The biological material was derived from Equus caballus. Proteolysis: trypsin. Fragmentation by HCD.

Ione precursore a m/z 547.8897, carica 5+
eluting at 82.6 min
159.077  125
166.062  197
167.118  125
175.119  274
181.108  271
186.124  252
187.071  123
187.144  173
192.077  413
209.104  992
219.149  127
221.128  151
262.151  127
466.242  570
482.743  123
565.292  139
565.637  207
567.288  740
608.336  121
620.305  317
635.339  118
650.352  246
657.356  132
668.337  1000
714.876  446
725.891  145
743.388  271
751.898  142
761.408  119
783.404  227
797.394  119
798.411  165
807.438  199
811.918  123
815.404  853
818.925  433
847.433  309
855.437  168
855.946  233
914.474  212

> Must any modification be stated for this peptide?
No.

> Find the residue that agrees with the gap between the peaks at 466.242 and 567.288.
Gap 101.046: threonine (T), residue mass 101.048.

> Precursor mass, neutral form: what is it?
The expression (m/z − 1.00728) × 5 evaluates to 2734.412 Da.

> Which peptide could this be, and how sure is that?
#1 AHEGARPMRAIFLADGKVFTTGFSR (firm, 99%)

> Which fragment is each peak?
159.077: TG internal, 175.119: y1, 181.108: a2, 186.124: GK internal, 187.071: EG internal, 209.104: b2, 262.151: y2, 466.242: y4, 565.292: b16+++, 567.288: y5, 668.337: y6, 725.891: b13++, 761.408: b14++, 797.394: y7-H2O, 815.404: y7, 818.925: b15++, 847.433: b16++, 914.474: y8

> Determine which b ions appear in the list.
b2, b13, b14, b15 and b16.

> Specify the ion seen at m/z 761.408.
The signal at m/z 761.408 corresponds to b14++, namely the first 14 residues (AHEGARPMRAIFLA), charge 2+.

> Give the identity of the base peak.
What appears at m/z 668.337 is y6, namely the last 6 residues (TTGFSR), charge 1+.

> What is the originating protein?
Coronin (CORO1B, F7CVF5), residues 196 to 220.